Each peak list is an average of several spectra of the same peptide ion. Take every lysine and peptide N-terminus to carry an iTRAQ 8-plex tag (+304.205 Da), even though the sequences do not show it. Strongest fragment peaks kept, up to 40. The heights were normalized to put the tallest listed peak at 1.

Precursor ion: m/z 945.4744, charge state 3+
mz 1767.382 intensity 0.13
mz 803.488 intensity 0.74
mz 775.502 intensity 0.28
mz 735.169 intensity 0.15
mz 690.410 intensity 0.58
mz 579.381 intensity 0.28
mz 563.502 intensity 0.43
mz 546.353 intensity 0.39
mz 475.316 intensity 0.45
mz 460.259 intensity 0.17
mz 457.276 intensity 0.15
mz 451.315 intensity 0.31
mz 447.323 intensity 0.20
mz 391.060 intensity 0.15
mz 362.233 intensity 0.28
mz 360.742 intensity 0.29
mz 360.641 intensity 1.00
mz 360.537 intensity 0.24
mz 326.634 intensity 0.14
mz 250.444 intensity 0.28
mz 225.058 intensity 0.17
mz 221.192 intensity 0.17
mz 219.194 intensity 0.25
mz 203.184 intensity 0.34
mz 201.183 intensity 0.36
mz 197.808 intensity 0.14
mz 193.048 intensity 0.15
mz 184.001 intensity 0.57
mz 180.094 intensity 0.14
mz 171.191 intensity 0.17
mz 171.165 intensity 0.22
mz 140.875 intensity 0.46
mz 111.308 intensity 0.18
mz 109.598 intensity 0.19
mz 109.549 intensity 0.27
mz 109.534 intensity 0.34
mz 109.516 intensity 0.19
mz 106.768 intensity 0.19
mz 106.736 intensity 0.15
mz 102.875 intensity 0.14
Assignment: GLASGLN(+0.98)GQNSSMIDGGEFDGAK (prob. 60%); GLASGLNGQN(+0.98)SSMIDGGEFDGAK (prob. 20%); GLASGLNGQ(+0.98)NSSMIDGGEFDGAK (prob. 10%)
The site of the modification is ambiguous.
Protein: Protochlorophyllide reductase C, chloroplastic (PORC, O48741)
Species: Arabidopsis thaliana
Annotated peaks for the first candidate:
803.49  b6
690.41  b5
475.32  b2
546.35  b3
451.32  y1
362.23  b1
579.38  y3
775.50  a6
447.32  a2

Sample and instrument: Organism: Arabidopsis thaliana. Method used for fragmentation: HCD.